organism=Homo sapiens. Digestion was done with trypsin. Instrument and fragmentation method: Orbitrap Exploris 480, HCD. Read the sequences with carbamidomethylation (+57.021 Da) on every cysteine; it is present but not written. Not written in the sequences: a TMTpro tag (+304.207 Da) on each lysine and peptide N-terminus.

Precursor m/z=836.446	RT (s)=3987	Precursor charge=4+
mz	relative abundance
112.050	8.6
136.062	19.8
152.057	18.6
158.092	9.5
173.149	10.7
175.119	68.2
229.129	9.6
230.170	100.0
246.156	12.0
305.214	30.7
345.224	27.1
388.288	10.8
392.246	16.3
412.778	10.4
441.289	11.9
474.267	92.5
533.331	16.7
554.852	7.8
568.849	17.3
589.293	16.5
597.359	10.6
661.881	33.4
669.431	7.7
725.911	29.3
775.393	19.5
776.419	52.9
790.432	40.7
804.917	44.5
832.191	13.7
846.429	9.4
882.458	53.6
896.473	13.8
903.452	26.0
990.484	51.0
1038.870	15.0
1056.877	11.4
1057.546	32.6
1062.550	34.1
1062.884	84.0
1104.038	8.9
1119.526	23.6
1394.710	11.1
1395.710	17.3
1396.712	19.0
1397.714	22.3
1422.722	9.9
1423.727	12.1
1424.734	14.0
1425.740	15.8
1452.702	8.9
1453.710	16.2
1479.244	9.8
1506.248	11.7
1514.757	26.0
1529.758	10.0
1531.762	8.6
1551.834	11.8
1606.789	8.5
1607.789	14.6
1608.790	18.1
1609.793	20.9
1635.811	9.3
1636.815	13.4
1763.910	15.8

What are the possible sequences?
{"SKGPSAGEQEPDKESGASVDEVAR": "high, 99%"}

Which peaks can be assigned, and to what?
y1: 175.119
y2: 246.156
y3: 345.224
y4: 474.267
y5: 589.293
y7: 775.393
y8: 846.429
y9: 903.452
y10: 990.484
y11: 1119.526
y12: 1551.834
y12++: 776.419
y14: 1763.910
y14++: 882.458
y18++: 1104.038
b1: 392.246
b2++: 412.778
b3++: 441.289
b5++: 533.331
b6++: 568.849
b7++: 597.359
b8++: 661.881
b9++: 725.911
b10++: 790.432
b12++: 896.473
b23+++: 1056.877
y1-NH3: 158.092
y2-NH3: 229.129
prec-NH3++++: 832.191
tag ion: 305.214

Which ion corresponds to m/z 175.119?
Ion y1 is the peak at m/z 175.119: the last residue (R), charge 1+.

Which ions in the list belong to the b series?
b1, b2, b3, b5, b6, b7, b8, b9, b10, b12 and b23.

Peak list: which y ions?
y1, y2, y3, y4, y5, y7, y8, y9, y10, y11, y12, y14 and y18.

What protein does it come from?
Isoform 2 of Methionine aminopeptidase 2 (METAP2, P50579-2), residues 45 to 68.